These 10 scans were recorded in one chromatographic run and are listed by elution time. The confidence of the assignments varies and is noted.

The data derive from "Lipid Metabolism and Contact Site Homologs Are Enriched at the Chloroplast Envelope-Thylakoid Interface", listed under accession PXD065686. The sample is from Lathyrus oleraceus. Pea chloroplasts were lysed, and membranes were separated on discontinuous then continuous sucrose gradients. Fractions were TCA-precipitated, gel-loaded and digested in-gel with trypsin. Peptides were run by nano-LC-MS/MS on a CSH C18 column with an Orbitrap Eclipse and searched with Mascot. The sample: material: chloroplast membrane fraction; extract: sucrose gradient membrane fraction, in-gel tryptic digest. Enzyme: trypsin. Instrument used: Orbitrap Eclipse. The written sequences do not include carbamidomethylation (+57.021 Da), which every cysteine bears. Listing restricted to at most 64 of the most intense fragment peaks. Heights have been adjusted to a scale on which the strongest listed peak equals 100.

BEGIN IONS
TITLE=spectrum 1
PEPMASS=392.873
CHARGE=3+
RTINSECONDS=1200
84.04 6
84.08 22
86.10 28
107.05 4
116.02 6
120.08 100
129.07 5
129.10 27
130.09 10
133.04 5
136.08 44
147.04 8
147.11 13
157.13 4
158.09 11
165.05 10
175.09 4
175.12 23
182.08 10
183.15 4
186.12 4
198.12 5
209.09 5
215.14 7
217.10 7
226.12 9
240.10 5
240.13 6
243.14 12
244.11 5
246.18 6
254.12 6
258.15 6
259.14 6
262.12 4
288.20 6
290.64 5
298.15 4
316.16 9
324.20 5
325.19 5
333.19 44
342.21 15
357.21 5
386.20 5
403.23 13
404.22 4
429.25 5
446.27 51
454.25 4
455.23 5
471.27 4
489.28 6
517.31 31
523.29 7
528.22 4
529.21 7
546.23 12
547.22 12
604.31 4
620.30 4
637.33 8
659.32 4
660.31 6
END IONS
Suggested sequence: KEQ(deam)CLALGTR
ID confidence: very low, 30%
Peak labels:
84.04,immonium E-H2O
84.08,immonium K-NH3
86.10,immonium L/I
133.04,immonium C(cam)
158.09,y1-NH3
175.12,y1
240.13,b2-H2O
258.15,b2
259.14,y2-NH3
316.16,y3-NH3
333.19,y3
429.25,y4-NH3
446.27,y4
517.31,y5
529.21,b4-H2O
547.22,b4
660.31,b5

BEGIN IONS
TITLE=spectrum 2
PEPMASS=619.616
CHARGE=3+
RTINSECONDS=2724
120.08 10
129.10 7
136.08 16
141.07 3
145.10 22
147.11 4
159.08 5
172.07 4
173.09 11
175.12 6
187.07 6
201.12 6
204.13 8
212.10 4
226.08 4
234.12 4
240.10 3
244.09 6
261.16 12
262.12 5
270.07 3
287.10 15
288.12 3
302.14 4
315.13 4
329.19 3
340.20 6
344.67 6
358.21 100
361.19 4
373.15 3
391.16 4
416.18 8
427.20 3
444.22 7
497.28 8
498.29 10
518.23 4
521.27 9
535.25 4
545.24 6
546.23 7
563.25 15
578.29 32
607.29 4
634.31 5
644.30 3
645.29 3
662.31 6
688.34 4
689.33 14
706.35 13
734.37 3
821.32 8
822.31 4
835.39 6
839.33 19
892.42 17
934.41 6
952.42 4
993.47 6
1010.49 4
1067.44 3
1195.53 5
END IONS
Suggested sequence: TAENFVN(deam)STGEQGYPGGK
ID confidence: high, 95%
Formula: C79H117N21O31; Share of listed intensity explained: 74%; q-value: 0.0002
Peak labels:
120.08,immonium F
129.10,y1-H2O
136.08,immonium Y
141.07,int. TG-H2O
145.10,a2
147.11,y1
159.08,int. TG
173.09,b2
187.07,int. GE
204.13,y2
212.10,int. PGG
226.08,int. EN-H2O
234.12,int. NF-CO
244.09,int. EN
261.16,y3
262.12,int. NF
288.12,int. TGE
302.14,b3
315.13,int. AEN
340.20,y4-H2O
358.21,y4
361.19,int. NFV
373.15,int. ENF-H2O
391.16,int. ENF
416.18,b4
521.27,y5
535.25,a5
545.24,b5-H2O
546.23,b5-NH3
563.25,b5
578.29,y6
644.30,b6-H2O
645.29,b6-NH3
662.31,b6
689.33,y7-NH3
706.35,y7
835.39,y8
892.42,y9
993.47,y10
1195.53,y12

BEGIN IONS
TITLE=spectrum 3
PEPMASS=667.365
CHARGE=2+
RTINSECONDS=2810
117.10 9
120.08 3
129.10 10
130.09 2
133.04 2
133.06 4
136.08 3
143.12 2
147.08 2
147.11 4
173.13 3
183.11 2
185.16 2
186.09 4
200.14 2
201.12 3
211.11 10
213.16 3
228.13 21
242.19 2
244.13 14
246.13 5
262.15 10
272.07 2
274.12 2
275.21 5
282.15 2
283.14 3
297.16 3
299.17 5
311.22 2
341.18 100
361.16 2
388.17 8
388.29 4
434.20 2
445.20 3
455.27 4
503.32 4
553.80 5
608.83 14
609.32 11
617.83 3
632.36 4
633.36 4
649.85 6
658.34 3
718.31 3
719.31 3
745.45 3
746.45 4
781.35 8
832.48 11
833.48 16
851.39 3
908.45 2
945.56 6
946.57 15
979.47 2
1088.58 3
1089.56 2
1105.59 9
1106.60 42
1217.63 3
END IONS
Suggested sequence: VQCLSLEDLKK selected as M+1
ID confidence: very high, 99%
Formula: C57H101N15O19S; Share of listed intensity explained: 42%; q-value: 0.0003
Peak labels:
129.10,y1-H2O
130.09,y1-NH3
133.04,immonium C(cam)
147.11,y1
200.14,a2
211.11,b2-NH3
228.13,b2
275.21,y2
361.16,int. CLS
388.17,b3
388.29,y3
445.20,int. SLED
503.32,y4
632.36,y5
633.36,y5 13C
745.45,y6
746.45,y6 13C
832.48,y7
833.48,y7 13C
945.56,y8
946.57,y8 13C
1105.59,y9
1106.60,y9 13C

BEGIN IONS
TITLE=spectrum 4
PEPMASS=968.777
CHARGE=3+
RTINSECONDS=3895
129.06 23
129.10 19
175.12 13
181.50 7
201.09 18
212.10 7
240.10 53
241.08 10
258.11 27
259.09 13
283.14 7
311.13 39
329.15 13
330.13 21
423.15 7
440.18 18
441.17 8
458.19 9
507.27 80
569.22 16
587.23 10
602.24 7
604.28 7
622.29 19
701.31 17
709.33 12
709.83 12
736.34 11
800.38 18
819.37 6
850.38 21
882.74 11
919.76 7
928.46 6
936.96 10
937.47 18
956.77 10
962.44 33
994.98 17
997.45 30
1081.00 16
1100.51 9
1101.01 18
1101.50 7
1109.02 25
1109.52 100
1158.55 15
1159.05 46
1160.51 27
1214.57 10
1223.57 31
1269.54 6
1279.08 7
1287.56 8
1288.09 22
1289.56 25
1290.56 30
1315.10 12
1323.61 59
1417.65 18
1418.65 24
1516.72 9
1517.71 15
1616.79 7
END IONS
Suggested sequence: EQAEEVGGDDKEVVKEYFNNN(deam)GFQR selected as M+2
ID confidence: high, 90%
Formula: C124H184N34O47; Share of listed intensity explained: 69%
Peak labels:
175.12,y1
201.09,int. AE
240.10,b2-H2O
241.08,b2-NH3
258.11,b2
259.09,int. EE
311.13,b3-H2O
329.15,b3
330.13,int. AEE
440.18,b4-H2O
458.19,b4
507.27,y4
569.22,b5-H2O
587.23,b5
622.29,y5
709.33,y11++
709.83,y11++ 13C
736.34,y6
850.38,y7
928.46,y15-NH3++
936.96,y15++
937.47,y15++ 13C
962.44,p-NH3+++
997.45,y8
1109.02,y19++
1109.52,y19++ 13C
1158.55,y20++
1159.05,y20++ 13C
1160.51,y9
1279.08,y22-NH3++
1289.56,y10
1290.56,y10 13C
1417.65,y11
1418.65,y11 13C
1516.72,y12
1517.71,y12 13C

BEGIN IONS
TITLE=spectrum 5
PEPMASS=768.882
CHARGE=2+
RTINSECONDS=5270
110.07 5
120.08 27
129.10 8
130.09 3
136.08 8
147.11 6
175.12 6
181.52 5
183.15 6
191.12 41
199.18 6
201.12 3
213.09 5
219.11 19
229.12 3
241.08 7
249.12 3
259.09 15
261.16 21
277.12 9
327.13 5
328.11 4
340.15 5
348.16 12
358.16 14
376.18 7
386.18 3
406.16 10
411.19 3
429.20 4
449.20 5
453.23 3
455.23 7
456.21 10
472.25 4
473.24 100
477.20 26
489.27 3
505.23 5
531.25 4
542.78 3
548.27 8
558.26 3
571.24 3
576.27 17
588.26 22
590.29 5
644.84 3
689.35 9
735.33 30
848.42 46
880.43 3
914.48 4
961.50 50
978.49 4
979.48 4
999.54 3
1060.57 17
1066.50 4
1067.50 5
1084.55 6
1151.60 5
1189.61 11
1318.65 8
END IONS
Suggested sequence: AFEEVILFDPN(deam)NK
ID confidence: high, 90%
Next best: AFEEVILFDPNN(deam)K - very low, 5%
These differ only in where the modification sits.
Formula: C71H105N15O23; Share of listed intensity explained: 86%; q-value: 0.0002
Peak labels, assuming the first:
120.08,immonium F
129.10,y1-H2O
130.09,y1-NH3
147.11,y1
191.12,a2
201.12,int. EV-CO
213.09,int. DP
219.11,b2
229.12,int. EV
241.08,int. EE-H2O
249.12,int. FE-CO
259.09,int. EE
261.16,y2
277.12,int. FE
327.13,int. PN(deam)N
328.11,int. DPN(deam)
340.15,int. EEV-H2O
348.16,b3
358.16,int. EEV
376.18,y3
406.16,int. FEE
449.20,a4
455.23,y4-H2O
456.21,y4-NH3
472.25,y8-H2O++
473.24,y4
477.20,b4
489.27,int. ILFD
505.23,int. FEEV
548.27,a5
558.26,b5-H2O
571.24,y5-NH3
576.27,b5
588.26,y5
689.35,b6
735.33,y6
848.42,y7
961.50,y8
1060.57,y9
1189.61,y10
1318.65,y11

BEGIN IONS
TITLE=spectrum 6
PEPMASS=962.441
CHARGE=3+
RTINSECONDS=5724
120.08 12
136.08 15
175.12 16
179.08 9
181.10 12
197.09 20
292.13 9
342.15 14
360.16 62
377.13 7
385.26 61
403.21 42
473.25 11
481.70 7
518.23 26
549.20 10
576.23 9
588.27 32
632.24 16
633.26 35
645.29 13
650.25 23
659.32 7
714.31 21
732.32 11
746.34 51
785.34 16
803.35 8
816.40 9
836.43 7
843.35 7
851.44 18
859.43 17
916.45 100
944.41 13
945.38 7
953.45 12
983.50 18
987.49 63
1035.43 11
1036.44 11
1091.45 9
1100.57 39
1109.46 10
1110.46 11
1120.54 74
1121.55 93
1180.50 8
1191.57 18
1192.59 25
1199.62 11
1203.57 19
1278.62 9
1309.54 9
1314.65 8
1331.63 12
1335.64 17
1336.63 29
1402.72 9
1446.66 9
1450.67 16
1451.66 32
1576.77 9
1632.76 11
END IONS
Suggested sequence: M(ox)QGSETPNTFAQSSSDVLAGIIDDGNGR selected as M+2
ID confidence: high, 95%
Formula: C117H187N35O48S; Share of listed intensity explained: 38%; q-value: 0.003
Peak labels:
120.08,immonium F
175.12,y1
377.13,int. SSSD
403.21,y4
518.23,y5
549.20,b5
632.24,b6-H2O
633.26,y6
650.25,b6
659.32,int. PNTFAQ
746.34,y7
859.43,y8
916.45,y9
987.49,y10
1091.45,b10-H2O
1100.57,y11
1109.46,b10
1110.46,b10 13C
1180.50,b11
1314.65,y13

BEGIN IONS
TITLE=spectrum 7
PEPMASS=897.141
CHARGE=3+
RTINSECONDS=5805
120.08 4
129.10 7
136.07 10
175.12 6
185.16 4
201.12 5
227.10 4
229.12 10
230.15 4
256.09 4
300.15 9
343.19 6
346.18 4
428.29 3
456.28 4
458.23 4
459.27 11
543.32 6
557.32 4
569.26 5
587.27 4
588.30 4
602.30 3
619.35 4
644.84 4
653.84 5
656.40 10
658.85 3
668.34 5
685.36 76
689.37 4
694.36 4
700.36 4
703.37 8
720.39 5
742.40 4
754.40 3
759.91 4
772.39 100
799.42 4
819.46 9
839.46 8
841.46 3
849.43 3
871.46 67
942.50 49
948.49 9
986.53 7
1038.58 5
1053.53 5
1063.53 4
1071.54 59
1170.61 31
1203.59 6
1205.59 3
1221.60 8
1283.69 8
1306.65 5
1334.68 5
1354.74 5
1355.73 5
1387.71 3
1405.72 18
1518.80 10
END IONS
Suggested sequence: VTKVDLYEN(deam)GTIAIVEAVSPELGNR selected as M+1
ID confidence: high, 90%
Formula: C118H194N30O41; Share of listed intensity explained: 84%
Peak labels:
136.07,immonium Y
175.12,y1
201.12,b2
227.10,int. PE
229.12,int. DL
230.15,int. TK
300.15,int. VEA
343.19,y6++
346.18,y3
428.29,b4
456.28,int. KVDL
459.27,y4
543.32,b5
588.30,y5
602.30,b11-H2O++
656.40,b6
658.85,b12-H2O++
668.34,y6-NH3
685.36,y6
694.36,b13-H2O++
703.37,b13++
759.91,b14++
772.39,y7
819.46,b7
871.46,y8
942.50,y9
948.49,b8
1053.53,y10-H2O
1063.53,b9
1071.54,y10
1170.61,y11
1203.59,b11-H2O
1221.60,b11
1283.69,y12
1334.68,b12
1354.74,y13
1387.71,b13-H2O
1405.72,b13
1518.80,b14

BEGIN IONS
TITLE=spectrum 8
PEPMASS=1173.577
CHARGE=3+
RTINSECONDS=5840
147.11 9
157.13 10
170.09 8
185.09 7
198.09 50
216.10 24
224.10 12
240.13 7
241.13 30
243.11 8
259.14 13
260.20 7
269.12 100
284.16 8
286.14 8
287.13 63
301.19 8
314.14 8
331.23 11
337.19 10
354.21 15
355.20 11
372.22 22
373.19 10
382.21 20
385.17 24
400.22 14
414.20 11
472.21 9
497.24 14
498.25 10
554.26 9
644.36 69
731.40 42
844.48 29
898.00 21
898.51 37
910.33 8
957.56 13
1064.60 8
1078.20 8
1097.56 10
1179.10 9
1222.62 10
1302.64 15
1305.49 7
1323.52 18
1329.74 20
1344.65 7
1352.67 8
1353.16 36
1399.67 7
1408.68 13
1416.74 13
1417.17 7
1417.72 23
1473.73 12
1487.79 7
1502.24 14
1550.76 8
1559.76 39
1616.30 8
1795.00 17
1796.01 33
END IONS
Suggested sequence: GGTAINGLQ(deam)TCSYCTHPPLASPFQILSPSEAIK selected as M+2
ID confidence: low, 55%
Next best: GGTAINGLQTCSYCTHPPLASPFQ(deam)ILSPSEAIK selected as M+2 - very low, 30%; GGTAIN(deam)GLQTCSYCTHPPLASPFQILSPSEAIK selected as M+2 - very low, 5%
Peak labels, assuming the first:
147.11,y1
185.09,int. SP
198.09,b3-H2O
216.10,b3
259.14,a4
260.20,y2
269.12,b4-H2O
287.13,b4
314.14,int. PSE
331.23,y3
372.22,a5
373.19,int. PFQ
382.21,b5-H2O
385.17,int. PSEA
400.22,b5
414.20,int. NGLQ(deam)
497.24,b6-NH3
554.26,b7-NH3
644.36,y6
731.40,y7
844.48,y8
898.00,y17++
898.51,y17++ 13C
957.56,y9
1329.74,y12
1352.67,y24++
1353.16,y24++ 13C
1408.68,y25-NH3++
1417.17,y25++
1473.73,y26++
1502.24,y27++
1550.76,y28-NH3++
1795.00,y17
1796.01,y17 13C

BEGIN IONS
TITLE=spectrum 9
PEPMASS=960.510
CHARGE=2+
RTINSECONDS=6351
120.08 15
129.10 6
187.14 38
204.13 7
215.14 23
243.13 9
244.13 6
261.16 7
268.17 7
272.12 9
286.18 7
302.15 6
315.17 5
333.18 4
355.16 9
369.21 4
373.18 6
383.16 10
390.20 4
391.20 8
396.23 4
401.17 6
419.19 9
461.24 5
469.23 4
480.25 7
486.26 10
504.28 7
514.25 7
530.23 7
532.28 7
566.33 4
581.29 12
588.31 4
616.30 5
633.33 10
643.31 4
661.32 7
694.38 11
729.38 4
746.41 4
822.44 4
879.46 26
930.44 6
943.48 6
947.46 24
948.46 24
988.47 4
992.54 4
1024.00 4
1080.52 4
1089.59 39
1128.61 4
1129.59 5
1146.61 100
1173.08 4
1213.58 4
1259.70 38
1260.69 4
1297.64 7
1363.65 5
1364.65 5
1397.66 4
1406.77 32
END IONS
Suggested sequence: IEN(deam)GVFLGPIGQLTFEGK
ID confidence: high, 95%
Formula: C89H138N20O27; Share of listed intensity explained: 62%; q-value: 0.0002
Peak labels:
120.08,immonium F
129.10,y1-H2O
204.13,y2
215.14,a2
243.13,b2
268.17,int. LGP
272.12,int. N(deam)GV
315.17,y3-H2O
333.18,y3
396.23,int. PIGQ
401.17,int. EN(deam)GV
419.19,int. N(deam)GVF
480.25,y4
486.26,a5
514.25,b5
581.29,y5
633.33,a6
643.31,b6-H2O
661.32,b6
694.38,y6
822.44,y7
879.46,y8
992.54,y9
1089.59,y10
1128.61,y11-H2O
1129.59,y11-NH3
1146.61,y11
1259.70,y12
1406.77,y13

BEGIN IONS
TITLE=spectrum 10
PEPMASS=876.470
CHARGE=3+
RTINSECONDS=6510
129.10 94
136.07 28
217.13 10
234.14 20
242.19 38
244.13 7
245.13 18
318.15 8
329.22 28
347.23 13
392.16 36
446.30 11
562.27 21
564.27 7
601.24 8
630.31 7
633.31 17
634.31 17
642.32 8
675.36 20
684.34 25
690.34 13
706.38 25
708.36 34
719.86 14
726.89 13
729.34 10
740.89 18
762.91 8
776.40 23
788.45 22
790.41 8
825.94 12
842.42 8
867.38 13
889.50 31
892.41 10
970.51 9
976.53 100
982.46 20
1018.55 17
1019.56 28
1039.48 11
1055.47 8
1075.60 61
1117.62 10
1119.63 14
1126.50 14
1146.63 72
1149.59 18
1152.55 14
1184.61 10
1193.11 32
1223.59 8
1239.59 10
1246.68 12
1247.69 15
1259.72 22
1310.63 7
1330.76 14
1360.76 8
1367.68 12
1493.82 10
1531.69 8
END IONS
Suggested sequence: IKSPSEAEKYYAIAVSTLNDVLSK selected as M+1
ID confidence: very high, 99%
Formula: C118H192N28O39; Share of listed intensity explained: 58%; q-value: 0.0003
Peak labels:
129.10,y1-H2O
136.07,immonium Y
234.14,y2
242.19,b2
329.22,b3
347.23,y3
446.30,y4
675.36,y6
684.34,b12++
740.89,b13++
776.40,b14++
788.45,y7
825.94,b15++
842.42,b8
889.50,y8
970.51,b9
976.53,y9
1075.60,y10
1146.63,y11
1149.59,y21++
1193.11,y22++
1259.72,y12
1330.76,y13
1367.68,b12
1493.82,y14